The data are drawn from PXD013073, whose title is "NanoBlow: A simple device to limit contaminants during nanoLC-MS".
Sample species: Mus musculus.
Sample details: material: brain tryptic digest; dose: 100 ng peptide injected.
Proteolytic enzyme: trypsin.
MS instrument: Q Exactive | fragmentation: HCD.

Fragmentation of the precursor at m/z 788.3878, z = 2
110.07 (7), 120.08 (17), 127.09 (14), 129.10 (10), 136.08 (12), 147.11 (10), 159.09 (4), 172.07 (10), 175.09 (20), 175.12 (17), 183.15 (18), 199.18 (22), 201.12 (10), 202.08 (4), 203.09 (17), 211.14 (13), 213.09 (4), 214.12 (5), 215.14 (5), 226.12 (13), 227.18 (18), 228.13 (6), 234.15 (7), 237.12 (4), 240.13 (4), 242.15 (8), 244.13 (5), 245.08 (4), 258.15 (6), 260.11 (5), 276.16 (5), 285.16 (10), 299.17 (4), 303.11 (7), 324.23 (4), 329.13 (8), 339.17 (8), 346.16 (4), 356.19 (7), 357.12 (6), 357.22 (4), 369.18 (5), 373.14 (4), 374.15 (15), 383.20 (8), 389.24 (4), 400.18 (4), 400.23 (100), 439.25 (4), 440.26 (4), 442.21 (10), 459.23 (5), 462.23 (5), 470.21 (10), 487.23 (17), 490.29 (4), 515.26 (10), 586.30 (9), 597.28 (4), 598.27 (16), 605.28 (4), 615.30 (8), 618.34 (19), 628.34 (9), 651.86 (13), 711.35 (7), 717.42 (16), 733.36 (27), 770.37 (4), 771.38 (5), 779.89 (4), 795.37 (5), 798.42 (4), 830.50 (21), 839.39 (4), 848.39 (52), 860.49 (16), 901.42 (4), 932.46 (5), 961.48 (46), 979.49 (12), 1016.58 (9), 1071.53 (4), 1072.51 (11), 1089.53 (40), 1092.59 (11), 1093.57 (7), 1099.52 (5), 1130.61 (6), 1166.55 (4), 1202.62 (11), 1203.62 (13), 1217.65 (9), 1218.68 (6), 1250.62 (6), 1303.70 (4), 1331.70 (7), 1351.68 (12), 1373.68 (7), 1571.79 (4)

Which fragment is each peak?
  175.12 y1
  400.23 y3
  515.26 y4
  586.30 y5
  733.36 y6
  848.39 y7
  961.48 y8
  1089.53 y9
  1202.62 y10
  1373.68 y12
  203.09 b2
  260.11 b3
  374.15 b4
  487.23 b5
  383.20 y3-NH3
  1071.53 y9-H2O
  1072.51 y9-NH3
  357.12 b4-NH3
  470.21 b5-NH3
  597.28 b6-H2O
  598.27 b6-NH3
  711.35 b7-NH3
  175.09 a2
  346.16 a4
  172.07 int. GN
  213.09 int. DP
  226.12 int. PQ
  228.13 int. NL
  242.15 int. LQ
  285.16 int. GNL
  303.11 int. MGN
  356.19 int. NLQ
  120.08 imm(F)
  1203.62 y10 M+1

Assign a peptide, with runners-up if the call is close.
AMGNLQIDFADPQR
Confidence: confident
Further peaks fit a co-eluting peptide: GSVNSNWIVGATLEK, 2+, precursor 787.93. Ions: y1 147.11, b3 244.13, y2 276.16, y3 389.24, y4 490.29, y6 618.34, y8 830.50, y9 1016.58, y10 1130.61, y11 1217.65, y12 1331.70